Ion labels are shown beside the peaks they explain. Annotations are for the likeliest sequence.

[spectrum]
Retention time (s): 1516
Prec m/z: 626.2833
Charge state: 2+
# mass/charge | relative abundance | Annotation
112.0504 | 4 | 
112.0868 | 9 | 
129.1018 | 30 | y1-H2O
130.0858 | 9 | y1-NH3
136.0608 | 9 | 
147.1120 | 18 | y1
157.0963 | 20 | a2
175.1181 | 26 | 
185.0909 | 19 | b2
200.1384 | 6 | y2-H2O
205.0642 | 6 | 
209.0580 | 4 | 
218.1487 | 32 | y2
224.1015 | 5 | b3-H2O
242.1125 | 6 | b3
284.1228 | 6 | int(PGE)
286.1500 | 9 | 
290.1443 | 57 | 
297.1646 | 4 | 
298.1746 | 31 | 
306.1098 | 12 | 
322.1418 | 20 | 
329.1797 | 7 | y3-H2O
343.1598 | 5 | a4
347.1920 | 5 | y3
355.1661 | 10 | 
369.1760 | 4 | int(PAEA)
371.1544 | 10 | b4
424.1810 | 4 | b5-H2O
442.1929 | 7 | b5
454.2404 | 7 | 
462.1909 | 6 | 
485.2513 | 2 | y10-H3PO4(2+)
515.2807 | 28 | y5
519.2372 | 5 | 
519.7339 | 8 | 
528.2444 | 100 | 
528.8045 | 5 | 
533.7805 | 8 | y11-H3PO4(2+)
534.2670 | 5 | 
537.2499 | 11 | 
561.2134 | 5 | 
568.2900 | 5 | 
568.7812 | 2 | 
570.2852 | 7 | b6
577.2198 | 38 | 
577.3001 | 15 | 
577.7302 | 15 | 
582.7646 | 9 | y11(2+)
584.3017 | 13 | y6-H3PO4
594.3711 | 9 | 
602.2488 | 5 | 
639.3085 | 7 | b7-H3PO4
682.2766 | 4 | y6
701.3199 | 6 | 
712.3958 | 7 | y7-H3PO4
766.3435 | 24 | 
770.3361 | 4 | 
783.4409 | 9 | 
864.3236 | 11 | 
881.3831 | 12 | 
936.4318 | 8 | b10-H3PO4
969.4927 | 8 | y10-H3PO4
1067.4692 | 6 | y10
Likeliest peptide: SPGEAKS(+79.97)PAEAK
Probability: 99%
Could also be: n/a
Mods: phosphorylation on S7 | Mass error: -1.9 ppm | Protein match: Neurofilament heavy polypeptide (Nefh, P16884) | Neutral mass: 1250.552 Da

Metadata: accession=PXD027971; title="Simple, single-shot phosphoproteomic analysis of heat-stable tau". Organisms in this study: Macaca mulatta and Rattus norvegicus. The enzyme used for digestion was trypsin. Analysis was carried out on Q Exactive.